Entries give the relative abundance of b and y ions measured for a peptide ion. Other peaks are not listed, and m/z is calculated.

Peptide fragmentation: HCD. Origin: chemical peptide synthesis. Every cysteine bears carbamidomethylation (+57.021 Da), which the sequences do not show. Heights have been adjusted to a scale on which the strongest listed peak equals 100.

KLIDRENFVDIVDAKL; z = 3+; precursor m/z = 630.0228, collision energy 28
132.102|22 "y1", 242.186|6 "b2", 260.197|34 "y2", 331.234|44 "y3", 446.261|8 "y4"
470.297|10 "b4", 508.780|18 "b8++", 545.329|18 "y5", 558.314|26 "b9++", 615.828|64 "b10++"
672.370|52 "b11++", 721.904|14 "b12++", 767.399|8 "y13++", 773.440|20 "y7", 779.417|100 "b13++"
814.936|42 "b14++", 823.941|58 "y14++", 872.509|8 "y8", 880.483|64 "y15++"

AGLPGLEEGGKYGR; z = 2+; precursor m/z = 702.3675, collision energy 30
242.150|3 "b3", 395.204|1 "y3", 504.759|2 "y9++", 533.270|3 "y10++", 581.796|100 "y11++"
637.342|6 "y6", 638.351|6 "b7", 766.384|6 "y7", 767.393|1 "b8", 895.427|9 "y8"
1008.511|2 "y9", 1065.532|7 "y10", 1162.585|15 "y11"

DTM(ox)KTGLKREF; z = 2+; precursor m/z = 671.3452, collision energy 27
563.308|25 "y9++", 613.832|100 "y10++", 749.430|50 "y6", 850.478|75 "y7"

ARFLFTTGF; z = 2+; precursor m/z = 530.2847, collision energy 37
166.086|100 "y1", 223.108|62 "y2", 228.146|10 "b2", 324.155|8 "y3", 368.711|1 "b6++"
375.214|10 "b3", 488.298|32 "b4", 635.366|35 "b5", 736.414|16 "b6", 837.462|12 "b7"
894.483|21 "b8"

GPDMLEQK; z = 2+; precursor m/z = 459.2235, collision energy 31
147.113|15 "y1", 155.081|31 "b2", 270.108|55 "b3", 275.171|28 "y2", 401.149|6 "b4"
404.214|18 "y3", 430.713|50 "y7++", 514.233|3 "b5", 517.298|40 "y4", 643.276|2 "b6"
648.339|44 "y5", 763.365|100 "y6", 860.418|2 "y7"

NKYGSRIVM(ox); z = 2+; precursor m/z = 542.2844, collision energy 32
166.053|21 "y1", 243.145|28 "b2", 265.122|6 "y2", 353.685|1 "b6++", 378.206|3 "y3"
406.208|21 "b3", 410.227|3 "b7++", 459.761|4 "b8++", 485.263|17 "y8++", 621.339|5 "y5"
678.360|73 "y6", 706.363|3 "b6", 819.447|2 "b7", 841.424|100 "y7", 918.516|3 "b8"

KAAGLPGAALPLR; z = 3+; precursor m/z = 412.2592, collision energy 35
175.119|35 "y1", 193.132|12 "y3++", 200.139|2 "b2", 249.674|2 "y4++", 269.671|2 "b6++"
271.176|7 "b3", 285.192|4 "y5++", 288.203|11 "y2", 298.182|4 "b7++", 328.198|5 "b4"
333.700|3 "b8++", 385.256|100 "y3", 397.748|6 "y8++", 441.282|38 "b5", 498.340|27 "y4"
569.377|32 "y5", 595.356|27 "b7", 640.414|13 "y6", 666.393|20 "b8", 697.436|33 "y7"
737.430|21 "b9", 794.488|3 "y8"

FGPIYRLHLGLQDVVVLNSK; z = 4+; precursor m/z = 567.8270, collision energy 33
147.113|8 "y1", 205.097|5 "b2", 234.145|11 "y2", 280.674|1 "y5++", 348.188|20 "y3"
437.256|3 "y8++", 461.272|39 "y4", 492.774|8 "b8++", 504.277|5 "b13+++", 549.316|9 "b9++"
560.340|55 "y5", 577.827|14 "b10++", 634.369|13 "b11++", 642.880|3 "y12++", 659.409|43 "y6"
698.398|11 "b12++", 734.398|4 "b6", 755.912|100 "b13++", 758.477|2 "y7", 805.446|13 "b14++"
847.482|3 "b7", 854.980|1 "b15++", 873.504|3 "y8", 984.541|9 "b8", 1097.625|7 "b9"
1267.731|1 "b11"

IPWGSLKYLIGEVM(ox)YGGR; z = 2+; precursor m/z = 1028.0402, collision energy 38
175.119|69 "y1", 211.144|100 "b2", 289.162|28 "y3", 397.223|16 "b3", 452.225|50 "y4"
454.245|25 "b4", 541.277|78 "b5", 599.261|12 "y5", 654.361|12 "b6", 698.329|28 "y6"
782.456|31 "b7", 884.393|81 "y8", 945.519|50 "b8", 971.498|31 "y17++", 997.477|84 "y9"
1058.603|34 "b9", 1110.561|56 "y10", 1273.625|69 "y11", 1401.719|38 "y12"